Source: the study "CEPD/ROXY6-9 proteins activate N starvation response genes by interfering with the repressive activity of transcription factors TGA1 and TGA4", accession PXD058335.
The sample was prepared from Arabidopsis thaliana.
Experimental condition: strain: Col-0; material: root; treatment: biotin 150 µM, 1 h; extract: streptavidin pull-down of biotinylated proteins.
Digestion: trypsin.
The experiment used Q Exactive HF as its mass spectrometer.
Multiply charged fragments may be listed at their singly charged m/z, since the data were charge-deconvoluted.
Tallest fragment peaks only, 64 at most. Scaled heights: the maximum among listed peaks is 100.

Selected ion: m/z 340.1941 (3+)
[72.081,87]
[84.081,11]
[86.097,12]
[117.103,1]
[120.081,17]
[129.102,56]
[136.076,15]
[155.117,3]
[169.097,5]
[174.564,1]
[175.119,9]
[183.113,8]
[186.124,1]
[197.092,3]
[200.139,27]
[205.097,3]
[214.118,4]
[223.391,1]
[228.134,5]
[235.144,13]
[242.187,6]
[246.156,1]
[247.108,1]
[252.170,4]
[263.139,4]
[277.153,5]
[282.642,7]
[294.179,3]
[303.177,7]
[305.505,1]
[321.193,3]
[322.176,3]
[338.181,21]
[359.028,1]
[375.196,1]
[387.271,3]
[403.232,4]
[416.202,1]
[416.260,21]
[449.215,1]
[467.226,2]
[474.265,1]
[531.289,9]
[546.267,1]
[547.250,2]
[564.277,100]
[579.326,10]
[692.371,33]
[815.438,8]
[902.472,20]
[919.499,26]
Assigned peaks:
- y1+, 175.119
- y2+, 338.181
- y3+, 467.226
- y4+, 564.277
- y4++, 282.642
- y5+, 692.371
- y6++, 403.232
- y7+, 919.499
- b2+, 214.118
- y3-H2O+, 449.215
- y4-H2O+, 546.267
- y4-NH3+, 547.250
- y7-NH3+, 902.472
- b2-NH3+, 197.092
- a2+, 186.124
- NL-CO internal, 200.139
- NL internal, 228.134
- LK internal, 242.187
- Imm-V, 72.081
- Imm-K-NH3, 84.081
- Imm-L/I, 86.097
- Imm-Y, 136.076
Candidate: VNLKPEYR
ID confidence: high, 99%
Modified residues: none | Calculated mass: 1017.5607 Da | Share of listed intensity explained: 67%